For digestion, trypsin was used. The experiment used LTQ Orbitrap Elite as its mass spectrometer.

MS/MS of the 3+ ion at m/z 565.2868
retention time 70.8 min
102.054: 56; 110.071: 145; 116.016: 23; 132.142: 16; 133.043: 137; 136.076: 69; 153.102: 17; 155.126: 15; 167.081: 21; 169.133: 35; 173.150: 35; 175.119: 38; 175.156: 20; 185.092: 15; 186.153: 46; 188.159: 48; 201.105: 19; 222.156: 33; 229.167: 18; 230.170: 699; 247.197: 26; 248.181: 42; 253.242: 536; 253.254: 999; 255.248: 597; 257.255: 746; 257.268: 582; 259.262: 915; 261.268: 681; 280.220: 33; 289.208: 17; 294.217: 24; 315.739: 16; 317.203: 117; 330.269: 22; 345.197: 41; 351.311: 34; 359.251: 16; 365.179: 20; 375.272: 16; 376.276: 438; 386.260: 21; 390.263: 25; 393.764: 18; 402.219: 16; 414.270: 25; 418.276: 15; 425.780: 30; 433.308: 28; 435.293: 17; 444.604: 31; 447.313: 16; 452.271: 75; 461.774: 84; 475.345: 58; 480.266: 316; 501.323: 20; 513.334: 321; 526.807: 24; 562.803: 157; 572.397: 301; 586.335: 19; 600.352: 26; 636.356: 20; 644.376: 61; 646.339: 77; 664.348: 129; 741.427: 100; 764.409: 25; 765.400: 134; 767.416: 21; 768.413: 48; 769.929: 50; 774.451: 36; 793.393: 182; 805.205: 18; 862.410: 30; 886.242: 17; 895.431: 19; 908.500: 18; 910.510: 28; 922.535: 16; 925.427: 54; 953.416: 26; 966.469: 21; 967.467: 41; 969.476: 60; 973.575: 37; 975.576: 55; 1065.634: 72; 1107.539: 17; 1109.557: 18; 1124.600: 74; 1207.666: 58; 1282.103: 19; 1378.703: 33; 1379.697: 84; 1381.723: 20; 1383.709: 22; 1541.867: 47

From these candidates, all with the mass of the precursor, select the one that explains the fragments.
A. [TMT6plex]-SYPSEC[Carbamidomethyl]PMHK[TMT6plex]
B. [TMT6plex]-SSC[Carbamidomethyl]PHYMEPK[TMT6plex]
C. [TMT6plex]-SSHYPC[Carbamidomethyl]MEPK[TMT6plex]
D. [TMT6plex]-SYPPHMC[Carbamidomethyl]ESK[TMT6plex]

Answer: A

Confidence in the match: 99%
Annotation:
y1 +K[TMT6plex]	376.276
y2 +H	513.334
y3 +M	644.376
y4 +P	741.427
b1 +[TMT6plex]-S	317.203
b2 +Y	480.266
b4 +PS	664.348
b5 +E	793.393
b6 +C[Carbamidomethyl]	953.416
y1-17	359.251
b4-18	646.339
a1	289.208
a2	452.271
a4	636.356
a5	765.400
a6	925.427
immonium E	102.054
immonium H	110.071
immonium C(cam)	133.043
immonium Y	136.076
cleaved tag	230.170
Looks chimeric with: [TMT6plex]-K[TMT6plex]GYDSDPVK[TMT6plex], charge 3, m/z 566.00; its peaks: y2 475.345, y3 572.397, y5 774.451, b4 922.535, b6 1124.600